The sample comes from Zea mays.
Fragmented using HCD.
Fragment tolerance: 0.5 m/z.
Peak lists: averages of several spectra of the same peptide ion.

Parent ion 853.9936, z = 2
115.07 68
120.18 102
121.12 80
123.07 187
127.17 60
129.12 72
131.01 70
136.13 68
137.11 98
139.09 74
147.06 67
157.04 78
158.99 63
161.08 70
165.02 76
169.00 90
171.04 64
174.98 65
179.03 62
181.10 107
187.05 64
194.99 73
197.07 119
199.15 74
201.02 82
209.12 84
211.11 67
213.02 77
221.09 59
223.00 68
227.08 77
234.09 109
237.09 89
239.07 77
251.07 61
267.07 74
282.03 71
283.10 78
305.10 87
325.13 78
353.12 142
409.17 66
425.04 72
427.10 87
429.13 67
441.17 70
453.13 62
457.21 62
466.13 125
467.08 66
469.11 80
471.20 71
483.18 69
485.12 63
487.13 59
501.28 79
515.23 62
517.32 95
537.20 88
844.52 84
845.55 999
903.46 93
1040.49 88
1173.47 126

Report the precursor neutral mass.
Using (m/z − 1.00728) × 2, the mass is 1705.973 Da.

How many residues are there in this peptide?
17 amino acid residues.

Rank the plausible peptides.
QGIALALHSIADVLASK [99%]

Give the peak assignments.
y1 147.06; y2 234.09; y3 305.10; y5 517.32; y9 903.46; y10 1040.49; b5 483.18; y1-H2O 129.12; b2-NH3 169.00; b3-NH3 282.03; b4-NH3 353.12; b5-NH3 466.13; b6-NH3 537.20

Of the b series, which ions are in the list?
b5.

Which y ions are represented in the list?
y1, y2, y3, y5, y9 and y10.